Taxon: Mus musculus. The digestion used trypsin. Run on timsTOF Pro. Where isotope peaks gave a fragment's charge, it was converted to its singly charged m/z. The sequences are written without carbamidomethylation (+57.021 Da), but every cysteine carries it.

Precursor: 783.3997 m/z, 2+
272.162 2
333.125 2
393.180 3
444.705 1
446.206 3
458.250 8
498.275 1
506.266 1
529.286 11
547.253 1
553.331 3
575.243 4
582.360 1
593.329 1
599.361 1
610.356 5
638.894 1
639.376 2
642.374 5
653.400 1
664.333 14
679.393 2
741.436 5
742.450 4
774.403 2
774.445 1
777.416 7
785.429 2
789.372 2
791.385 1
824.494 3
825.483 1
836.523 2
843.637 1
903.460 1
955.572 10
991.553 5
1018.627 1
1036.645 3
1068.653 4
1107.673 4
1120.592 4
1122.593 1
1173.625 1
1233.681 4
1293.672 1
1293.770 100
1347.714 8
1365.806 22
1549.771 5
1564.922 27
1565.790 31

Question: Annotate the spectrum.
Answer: {"y3 +MDK": 393.180, "y4 +L": 506.266, "y6 +SA": 664.333, "y7 +I": 777.416, "y8 +K(+86.04)": 991.553, "y9 +E": 1120.592, "y10 +L": 1233.681, "y11 +N": 1347.714, "b3 +SMN": 333.125, "b4 +L": 446.206, "b5 +E": 575.243, "b6 +K(+86.04)": 789.372, "b10": 1173.625, "a5": 547.253, "precursor-H2O++": 774.403, "precursor": 1565.790}

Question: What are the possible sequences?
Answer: SMNLEK(+86.04)ISALMDK, probability 90%